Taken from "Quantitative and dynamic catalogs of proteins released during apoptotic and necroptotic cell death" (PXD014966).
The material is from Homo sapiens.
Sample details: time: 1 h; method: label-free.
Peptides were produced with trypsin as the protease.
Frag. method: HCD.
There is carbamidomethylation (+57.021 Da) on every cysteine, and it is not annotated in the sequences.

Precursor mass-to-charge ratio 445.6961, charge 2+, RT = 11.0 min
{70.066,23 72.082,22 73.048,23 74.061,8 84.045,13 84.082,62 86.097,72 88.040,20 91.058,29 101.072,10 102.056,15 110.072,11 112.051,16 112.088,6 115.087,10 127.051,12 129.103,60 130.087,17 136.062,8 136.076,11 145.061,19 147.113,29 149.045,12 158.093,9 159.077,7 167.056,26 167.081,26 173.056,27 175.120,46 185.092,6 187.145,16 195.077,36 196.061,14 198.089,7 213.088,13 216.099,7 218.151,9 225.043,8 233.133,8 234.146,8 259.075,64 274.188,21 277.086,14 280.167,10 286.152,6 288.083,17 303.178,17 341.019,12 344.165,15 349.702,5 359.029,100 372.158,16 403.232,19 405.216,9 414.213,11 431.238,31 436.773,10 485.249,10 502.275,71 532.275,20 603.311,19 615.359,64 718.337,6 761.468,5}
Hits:
1. DGDAEEVR - 99%
Mods: none; Calculated mass: 889.3777 Da; Precursor error: -0.1 ppm; Backbone bonds with an ion: 6 of 7; From protein: Raftlin (RFTN1, Q14699); Position in protein: 563-570; Protein's organism: Homo sapiens; Measured neutral mass: 889.378 Da
Peak assignments: y1 175.12, b2 173.06, Imm-V 72.08, y2 274.19, a1 88.04, y4 532.28, a2 145.06, y5 603.31, y3 403.23, b3 288.08, Imm-E 102.06, Imm-E-H2O 84.05, y1-NH3 158.09, Imm-R-NH3 112.09, y6 718.34